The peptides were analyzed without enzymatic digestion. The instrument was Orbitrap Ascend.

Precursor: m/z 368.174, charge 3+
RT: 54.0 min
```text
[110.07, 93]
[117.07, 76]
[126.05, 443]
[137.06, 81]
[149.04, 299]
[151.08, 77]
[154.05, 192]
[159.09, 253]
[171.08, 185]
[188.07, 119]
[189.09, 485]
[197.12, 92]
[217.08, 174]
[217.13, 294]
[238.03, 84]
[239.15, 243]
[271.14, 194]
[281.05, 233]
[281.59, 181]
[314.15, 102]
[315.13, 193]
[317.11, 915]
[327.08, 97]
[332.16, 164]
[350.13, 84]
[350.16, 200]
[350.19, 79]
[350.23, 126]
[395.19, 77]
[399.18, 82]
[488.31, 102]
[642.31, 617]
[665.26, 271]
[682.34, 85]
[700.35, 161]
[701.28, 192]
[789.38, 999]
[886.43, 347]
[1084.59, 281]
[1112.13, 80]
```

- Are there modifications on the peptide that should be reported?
  No reportable modification.

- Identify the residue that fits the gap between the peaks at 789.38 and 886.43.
  The spacing of 97.05 matches proline (P), whose residue mass is 97.05.

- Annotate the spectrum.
  399.18 [y3], 642.31 [y5], 789.38 [y6], 395.19 [y6^2+], 886.43 [y7], 217.08 [b2], 189.09 [a2], 682.34 [internal-PFSRHG], 110.07 [immonium H], 159.09 [immonium W]

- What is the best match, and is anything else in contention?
  SEPFSRHGW
Estimated probability: 99%
Competing matches: none

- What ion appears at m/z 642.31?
  At m/z 642.31: y5, corresponding to the last 5 residues (SRHGW), charge 1+.